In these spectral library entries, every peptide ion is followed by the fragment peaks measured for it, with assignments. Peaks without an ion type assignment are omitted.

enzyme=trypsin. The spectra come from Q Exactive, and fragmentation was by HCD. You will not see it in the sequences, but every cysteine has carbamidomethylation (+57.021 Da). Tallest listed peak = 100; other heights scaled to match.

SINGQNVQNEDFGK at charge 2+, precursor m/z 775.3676
120.081	21	immonium F
129.103	71	y1-H2O
130.087	12	y1-NH3
147.113	30	y1
173.129	100	a2
183.113	11	b2-H2O
186.124	13	y2-H2O
201.124	36	b2
204.135	30	y2
300.131	11	internal NGQ
351.203	20	y3
355.162	11	b4-NH3
372.189	14	b4
466.234	10	y4
595.273	10	y5
709.315	40	y6
820.353	19	y7-NH3
837.374	22	y7
936.445	18	y8
1050.484	19	y9
P(correct): 99%

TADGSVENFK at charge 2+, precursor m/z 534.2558
74.061	48	a1
84.045	13	immonium E-H2O
84.082	10	immonium K-NH3
87.056	4	immonium N
88.040	5	immonium D
102.056	8	immonium E
120.081	24	immonium F
129.103	28	y1-H2O
130.087	20	y1-NH3
145.097	100	a2
147.113	13	y1
155.082	3	b2-H2O
159.077	4	internal AD-CO
173.092	33	b2
187.072	6	internal AD
201.124	6	internal VE-CO
226.083	5	internal EN-H2O
229.118	4	internal VE
244.094	4	internal EN
260.089	4	internal DGS
288.120	3	b3
294.182	12	y2
343.161	3	internal VEN
359.156	3	internal DGSV
391.198	6	y3-NH3
408.224	11	y3
519.260	4	y4-H2O
537.267	12	y4
636.337	4	y5
780.393	14	y7
895.416	15	y8
P(correct): 99%

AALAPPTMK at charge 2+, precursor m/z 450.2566
70.066	31	immonium P
74.061	6	immonium T
84.082	8	immonium K-NH3
86.097	100	immonium L/I
104.053	4	immonium M
115.087	22	a2
129.103	14	y1-H2O
130.087	5	y1-NH3
141.103	5	internal AP-CO
143.082	21	b2
147.113	11	y1
157.134	15	internal AL-CO
167.118	1	internal PP-CO
169.097	7	internal AP
171.113	2	internal PT-CO
181.098	1	internal PT-H2O
185.129	11	internal AL
195.113	3	internal PP
199.108	2	internal PT
256.166	18	b3
278.153	4	y2
287.157	14	y5++
296.161	3	internal PPT
367.199	1	internal APPT
379.202	3	y3
427.202	3	internal PPTM
458.244	2	y4-H2O
476.255	12	y4
555.297	5	y5-H2O
573.308	47	y5
626.336	1	y6-H2O
644.345	10	y6
757.429	1	y7
P(correct): 99%

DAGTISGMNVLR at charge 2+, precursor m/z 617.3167
86.097	71	immonium L/I
87.056	6	immonium N
88.040	6	a1
101.072	8	internal AG-CO
104.053	4	immonium M
129.066	4	internal AG
158.093	5	y1-NH3
159.077	41	a2
173.129	13	internal IS-CO
175.119	27	y1
183.113	3	internal IS-H2O
186.124	5	internal NV-CO
187.072	43	b2
187.144	12	internal TI-CO
197.129	17	internal TI-H2O
201.124	16	internal IS
214.119	4	internal NV
215.139	10	internal TI
226.083	10	b3-H2O
244.093	20	b3
246.092	4	internal MN
258.145	9	internal ISG
271.177	5	y2-NH3
288.203	8	y2
317.147	3	a4
327.130	31	b4-H2O
345.141	15	b4
390.145	4	internal SGMN
440.214	6	b5-H2O
501.315	9	y4
632.357	7	y5
689.378	33	y6
758.398	4	y7-H2O
759.389	3	y7-NH3
776.409	100	y7
889.493	32	y8
990.540	5	y9
1047.563	9	y10
P(correct): 99%